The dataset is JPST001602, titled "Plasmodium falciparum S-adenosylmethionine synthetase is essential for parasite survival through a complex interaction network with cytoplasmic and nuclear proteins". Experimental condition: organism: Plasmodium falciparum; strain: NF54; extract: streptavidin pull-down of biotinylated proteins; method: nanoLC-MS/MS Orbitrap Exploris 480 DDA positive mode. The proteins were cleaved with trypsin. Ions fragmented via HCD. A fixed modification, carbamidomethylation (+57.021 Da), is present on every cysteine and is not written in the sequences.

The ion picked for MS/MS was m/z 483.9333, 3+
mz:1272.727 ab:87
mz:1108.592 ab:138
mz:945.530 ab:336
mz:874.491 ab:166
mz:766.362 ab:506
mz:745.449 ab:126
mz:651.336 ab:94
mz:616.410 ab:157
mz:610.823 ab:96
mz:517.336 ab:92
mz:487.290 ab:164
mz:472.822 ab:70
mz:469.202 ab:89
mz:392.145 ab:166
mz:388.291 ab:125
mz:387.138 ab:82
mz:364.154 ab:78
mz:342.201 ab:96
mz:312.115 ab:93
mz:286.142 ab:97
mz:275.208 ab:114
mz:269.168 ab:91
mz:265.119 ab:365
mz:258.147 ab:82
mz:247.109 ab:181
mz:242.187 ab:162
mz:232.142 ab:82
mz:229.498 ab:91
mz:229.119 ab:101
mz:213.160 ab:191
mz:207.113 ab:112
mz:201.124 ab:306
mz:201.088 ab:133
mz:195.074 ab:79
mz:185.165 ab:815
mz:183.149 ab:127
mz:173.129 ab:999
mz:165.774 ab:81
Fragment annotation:
| m/z | ion |
|---|---|
| 275.208 | y2 |
| 388.291 | y3 |
| 517.336 | y4 |
| 616.410 | y5 |
| 745.449 | y6 |
| 874.491 | y7 |
| 945.530 | y8 |
| 1108.592 | y9 |
| 213.160 | b2 |
| 342.201 | b3 |
| 185.165 | a2 |
| 364.154 | int EYA |
Proposed sequence: LVEYAEEVELKK
ID confidence: almost certain
Mods: none
Formula: C66H108N14O22
Backbone bonds with an ion: 9 of 11
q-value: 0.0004
Neutral mass: 1448.778 Da
Order taken from the database: L1-V2